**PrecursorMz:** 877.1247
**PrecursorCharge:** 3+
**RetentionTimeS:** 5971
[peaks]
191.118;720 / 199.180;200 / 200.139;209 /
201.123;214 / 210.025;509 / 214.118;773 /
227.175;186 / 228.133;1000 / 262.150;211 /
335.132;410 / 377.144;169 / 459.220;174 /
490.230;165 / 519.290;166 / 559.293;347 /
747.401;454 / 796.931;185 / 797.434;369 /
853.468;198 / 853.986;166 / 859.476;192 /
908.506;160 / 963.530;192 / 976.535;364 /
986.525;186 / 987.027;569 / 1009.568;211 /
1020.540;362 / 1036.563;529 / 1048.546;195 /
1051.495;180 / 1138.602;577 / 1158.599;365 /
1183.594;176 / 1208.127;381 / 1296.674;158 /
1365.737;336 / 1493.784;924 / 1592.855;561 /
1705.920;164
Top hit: INFDVNGYIVGANIETYLLEKSR with an M+1 precursor
Confidence: very likely
Modified residues: none
Formula: C119H186N30O37
Calculated mass: 2627.3595 Da
Explained intensity: 60%
Bond coverage: 13 of 22
Source protein: Myosin-9 (MYH9, P35579)
Residues: 241-263
Organism: Homo sapiens
Precursor neutral mass: 2628.352 Da (M+1 peak)
Residues the ladder does not order: I1-N2, F3-D4, G7-Y8, G11-A12, N13-I14, Y17-L19, E20-K21, S22-R23
Fragment matches: 199.180 = LL-CO internal; 200.139 = a2; 214.118 = VN internal; 227.175 = LL internal; 228.133 = b2; 262.150 = y2; 335.132 = NGY internal; 377.144 = NFD internal; 490.230 = b4; 519.290 = y4; 747.401 = y13++; 796.931 = y14++; 797.434 = y14++ 13C; 853.468 = y15++; 908.506 = y7; 963.530 = y17++; 1009.568 = y8; 1020.540 = y18++; 1138.602 = y9; 1365.737 = y11; 1493.784 = y13; 1592.855 = y14; 1705.920 = y15

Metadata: Origin (species): Homo sapiens. Experimental condition: material: lung tissue; clinical group: adjacent non-malignant lung tissue; method: nanoLC-MS/MS, Q Exactive Plus, data-dependent, label-free. Proteins were subjected to digestion with trypsin. Precursor fragmentation: HCD.